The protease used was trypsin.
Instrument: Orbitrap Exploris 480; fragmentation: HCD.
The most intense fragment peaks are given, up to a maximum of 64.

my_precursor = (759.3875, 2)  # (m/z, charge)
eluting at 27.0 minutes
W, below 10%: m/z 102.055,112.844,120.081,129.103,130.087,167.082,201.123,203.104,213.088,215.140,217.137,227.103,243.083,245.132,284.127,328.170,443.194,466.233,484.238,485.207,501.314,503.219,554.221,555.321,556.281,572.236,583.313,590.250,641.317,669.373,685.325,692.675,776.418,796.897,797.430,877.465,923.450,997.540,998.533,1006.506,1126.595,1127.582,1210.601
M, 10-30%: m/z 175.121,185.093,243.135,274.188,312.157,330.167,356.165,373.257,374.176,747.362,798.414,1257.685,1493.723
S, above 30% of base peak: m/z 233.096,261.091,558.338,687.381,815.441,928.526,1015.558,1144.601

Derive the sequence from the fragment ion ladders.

Converting the precursor at m/z 759.3875 (2+) to neutral mass gives 1516.760 Da.

y series (read from the C-terminus; start 19.018, water plus a proton):
y1 175.121: +156.103 = R
y2 274.188: +99.067 = V
y3 373.257: +99.069 = V
y4 501.314: +128.057 = Q
y5 558.338: +57.024 = G
y6 687.381: +129.043 = E
y7 815.441: +128.060 = Q
y8 928.526: +113.085 = L/I
y9 1015.558: +87.032 = S
y10 1144.601: +129.043 = E
y11 1257.685: +113.084 = L/I
Gap between the last y ion and the whole peptide (MH+): 260.08 = a gap, perhaps E + M

From a start of one proton (1.007), the b ions read from the N-terminal end:
b2 261.091: +260.084 = a gap, perhaps E + M
b3 374.176: +113.085 = L/I
b4 503.219: +129.043 = E
b5 590.250: +87.031 = S

These singly charged ions give only part of the sequence: [260.084]LESLQEGQVVR. L stands for leucine or isoleucine, which have the same mass.

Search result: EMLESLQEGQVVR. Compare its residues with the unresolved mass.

- EM: calculated 260.083, observed 260.084
Total: 1516.756 Da calculated, 1516.760 Da from the precursor.

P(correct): 99%
Fragment matches: a1 at 102.055 | y1 at 175.121 | internal SL at 201.123 | internal LE-CO at 215.140 | internal ML-CO at 217.137 | a2 at 233.096 | b2-H2O at 243.083 | internal LE at 243.135 | internal ML at 245.132 | b2 at 261.091 | y2 at 274.188 | internal LES-H2O at 312.157 | internal LES at 330.167 | b3-H2O at 356.165 | y3 at 373.257 | b3 at 374.176 | internal QEGQ at 443.194 | b4-H2O at 485.207 | y4 at 501.314 | b4 at 503.219 | y5 at 558.338 | b5-H2O at 572.236 | b5 at 590.250 | y6-H2O at 669.373 | b6-H2O at 685.325 | y6 at 687.381 | y7-H2O at 797.430 | y7-NH3 at 798.414 | y7 at 815.441 | y8 at 928.526 | y9-H2O at 997.540 | y9-NH3 at 998.533 | y9 at 1015.558 | y10-H2O at 1126.595 | y10-NH3 at 1127.582 | y10 at 1144.601 | y11 at 1257.685